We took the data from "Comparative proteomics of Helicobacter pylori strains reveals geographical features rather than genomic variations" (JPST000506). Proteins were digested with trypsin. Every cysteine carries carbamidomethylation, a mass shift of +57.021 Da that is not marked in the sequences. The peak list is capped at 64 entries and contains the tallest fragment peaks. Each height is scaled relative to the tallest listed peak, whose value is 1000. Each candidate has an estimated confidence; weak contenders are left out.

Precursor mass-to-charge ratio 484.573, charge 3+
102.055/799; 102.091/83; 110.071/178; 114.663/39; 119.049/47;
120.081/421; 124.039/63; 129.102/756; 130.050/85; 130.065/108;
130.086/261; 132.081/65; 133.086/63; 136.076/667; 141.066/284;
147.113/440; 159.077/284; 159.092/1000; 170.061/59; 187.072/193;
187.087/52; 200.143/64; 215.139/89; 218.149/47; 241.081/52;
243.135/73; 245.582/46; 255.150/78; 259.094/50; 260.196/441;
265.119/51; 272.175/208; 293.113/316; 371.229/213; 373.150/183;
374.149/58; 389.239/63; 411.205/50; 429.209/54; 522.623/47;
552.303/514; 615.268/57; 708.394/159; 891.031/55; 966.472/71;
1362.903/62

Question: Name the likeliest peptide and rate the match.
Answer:
- GEWLEEGVYEIK | 0.99

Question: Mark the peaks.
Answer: 147.113 = y1; 260.196 = y2; 389.239 = y3; 552.303 = y4; 708.394 = y6; 966.472 = y8; 187.072 = b2; 373.150 = b3; 129.102 = y1-H2O; 130.086 = y1-NH3; 371.229 = y3-H2O; 159.077 = a2; 215.139 = int LE-CO; 241.081 = int EE-H2O; 243.135 = int LE; 259.094 = int EE; 265.119 = int YE-CO; 293.113 = int YE; 102.055 = E immonium; 136.076 = Y immonium; 159.092 = W immonium

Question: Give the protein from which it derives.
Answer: UTP--glucose-1-phosphate uridylyltransferase (BB451_07950, A0AB73QHY2, Helicobacter pylori), residues 175 to 186; the same sequence is also encoded elsewhere (other genes: 11).